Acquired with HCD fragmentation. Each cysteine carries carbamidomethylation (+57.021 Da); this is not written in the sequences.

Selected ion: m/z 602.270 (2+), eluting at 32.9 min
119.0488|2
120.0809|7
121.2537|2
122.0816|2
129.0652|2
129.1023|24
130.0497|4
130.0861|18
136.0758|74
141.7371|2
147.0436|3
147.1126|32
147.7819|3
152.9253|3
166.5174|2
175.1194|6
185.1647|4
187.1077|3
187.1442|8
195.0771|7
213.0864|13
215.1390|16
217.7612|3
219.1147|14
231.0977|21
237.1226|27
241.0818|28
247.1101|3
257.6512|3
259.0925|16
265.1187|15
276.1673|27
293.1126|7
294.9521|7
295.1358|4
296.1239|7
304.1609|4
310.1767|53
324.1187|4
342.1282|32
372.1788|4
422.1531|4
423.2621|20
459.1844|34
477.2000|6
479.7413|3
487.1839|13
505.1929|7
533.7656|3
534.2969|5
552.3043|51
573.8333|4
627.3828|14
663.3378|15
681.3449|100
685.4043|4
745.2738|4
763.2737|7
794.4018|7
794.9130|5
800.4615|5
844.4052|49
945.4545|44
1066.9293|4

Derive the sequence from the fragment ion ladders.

Since the precursor at m/z 602.270 has charge 2+, its neutral mass is 1202.525 Da.

y ions, from the C-terminus, starting at water plus a proton (19.018):
y1 147.1126: +128.0948 = K
y2 310.1767: +163.0641 = Y
y3 423.2621: +113.0854 = L/I
y4 552.3043: +129.0422 = E
y5 681.3449: +129.0406 = E
y6 844.4052: +163.0603 = Y
y7 945.4545: +101.0493 = T
Gap from the last y ion to MH+: 258.08 = possibly E + E

Result: {258.08}TYEELYK, incomplete where a mass is shown. Each L may be isoleucine.

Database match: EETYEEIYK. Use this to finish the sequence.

EE weighs 258.085, for the gap of 258.08.
Total: 1202.534 Da calculated, 1202.525 Da from the precursor.

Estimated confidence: 0.90
Ion assignments: {"y1": 147.1126, "y2": 310.1767, "y3": 423.2621, "y4": 552.3043, "y5": 681.3449, "y6": 844.4052, "y7": 945.4545, "b2": 259.0925, "y1-H2O": 129.1023, "y1-NH3": 130.0861, "y4-H2O": 534.2969, "y5-H2O": 663.3378, "b2-H2O": 241.0818, "b3-H2O": 342.1282, "b4-H2O": 505.1929, "b6-H2O": 763.2737, "a2": 231.0977, "TY-CO internal": 237.1226, "TY-H2O internal": 247.1101, "TY internal": 265.1187, "YE internal": 293.1126, "EEI internal": 372.1788, "YEE internal": 422.1531, "imm(Y)": 136.0758}